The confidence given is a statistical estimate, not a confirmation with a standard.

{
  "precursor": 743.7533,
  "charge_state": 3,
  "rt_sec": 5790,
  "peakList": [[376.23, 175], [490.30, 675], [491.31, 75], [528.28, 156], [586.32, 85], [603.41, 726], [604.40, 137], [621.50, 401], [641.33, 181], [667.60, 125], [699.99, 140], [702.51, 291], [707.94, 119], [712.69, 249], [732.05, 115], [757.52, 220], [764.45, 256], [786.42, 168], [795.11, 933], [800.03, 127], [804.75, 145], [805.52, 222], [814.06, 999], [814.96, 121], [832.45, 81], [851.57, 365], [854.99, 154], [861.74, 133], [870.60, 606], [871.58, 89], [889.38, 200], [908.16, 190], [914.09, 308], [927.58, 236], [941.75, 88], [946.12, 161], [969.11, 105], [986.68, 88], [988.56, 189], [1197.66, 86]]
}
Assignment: LDGEIIPHIPANQEVLNK(tmt) (confidence 99%)
Modified residues: a TMT 6/10/11-plex tag on K18; Molecular formula: C97[13C]4H166N25[15N]O30; Calculated mass: 2228.2368 Da; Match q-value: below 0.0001; Protein match: Adenylosuccinate synthetase isozyme 2 (ADSS2, P30520); Position in protein: 380-397; Precursor neutral mass: 2228.238 Da
Marked peaks:
376.23  y1
490.30  y2
491.31  y2 13C
528.28  b5
603.41  y3
604.40  y3 13C
621.50  y9²⁺
641.33  b6
699.99  b13²⁺
702.51  y4
764.45  b14²⁺
795.11  y12²⁺
814.06  b15²⁺
851.57  y13²⁺
870.60  b16²⁺
908.16  y14²⁺
927.58  b17²⁺
988.56  b9

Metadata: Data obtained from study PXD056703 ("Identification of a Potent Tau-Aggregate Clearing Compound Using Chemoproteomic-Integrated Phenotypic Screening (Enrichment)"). organism=Homo sapiens. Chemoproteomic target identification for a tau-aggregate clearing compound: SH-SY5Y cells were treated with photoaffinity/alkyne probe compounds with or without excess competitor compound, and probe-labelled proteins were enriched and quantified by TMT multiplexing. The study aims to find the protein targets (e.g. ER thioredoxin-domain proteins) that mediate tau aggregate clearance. The sample was digested using trypsin. Precursors were fragmented using CID; instrument: Orbitrap Fusion Lumos. The fragment scans are low resolution (about ±0.5 m/z).